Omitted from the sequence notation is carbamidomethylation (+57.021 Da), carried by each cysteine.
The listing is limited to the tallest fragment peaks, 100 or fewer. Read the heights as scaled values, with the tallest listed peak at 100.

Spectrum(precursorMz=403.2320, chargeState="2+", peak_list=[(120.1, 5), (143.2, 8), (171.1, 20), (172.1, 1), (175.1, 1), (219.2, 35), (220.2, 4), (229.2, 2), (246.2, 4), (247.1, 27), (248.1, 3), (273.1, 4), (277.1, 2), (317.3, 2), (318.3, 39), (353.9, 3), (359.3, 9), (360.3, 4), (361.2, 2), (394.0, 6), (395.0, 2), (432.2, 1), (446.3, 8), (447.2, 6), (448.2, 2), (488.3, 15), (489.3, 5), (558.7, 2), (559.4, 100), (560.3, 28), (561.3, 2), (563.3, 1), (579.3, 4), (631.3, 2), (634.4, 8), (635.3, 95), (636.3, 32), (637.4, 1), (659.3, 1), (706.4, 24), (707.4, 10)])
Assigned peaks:
175.1 y1
246.2 y2
359.3 y3
488.3 y4
635.3 y5
706.4 y6
353.9 y6 2+
171.1 b2
447.2 b4
560.3 b5
631.3 b6
143.2 a2
318.3 y5 2+ or b3
120.1 Imm-F
448.2 b4 13C
489.3 y4 13C
561.3 b5 13C
636.3 y5 13C
707.4 y6 13C
Putative IDs:
1) VAFEIAR [0.99]
PTMs: none
Matched intensity: 58%
Backbone bonds with an ion: 6 of 6
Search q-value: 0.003
From protein: 3-isopropylmalate dehydrogenase (KP509_37G068000, A0A8T2Q8P5)
Position in protein: 239-245
Precursor neutral mass: 804.449 Da

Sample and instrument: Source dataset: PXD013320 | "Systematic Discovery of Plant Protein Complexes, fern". Derived from Ceratopteris richardii. The proteins had been digested by trypsin. What were the spectra measured on? Orbitrap Fusion. MS2 resolution: low (0.5 m/z tolerance).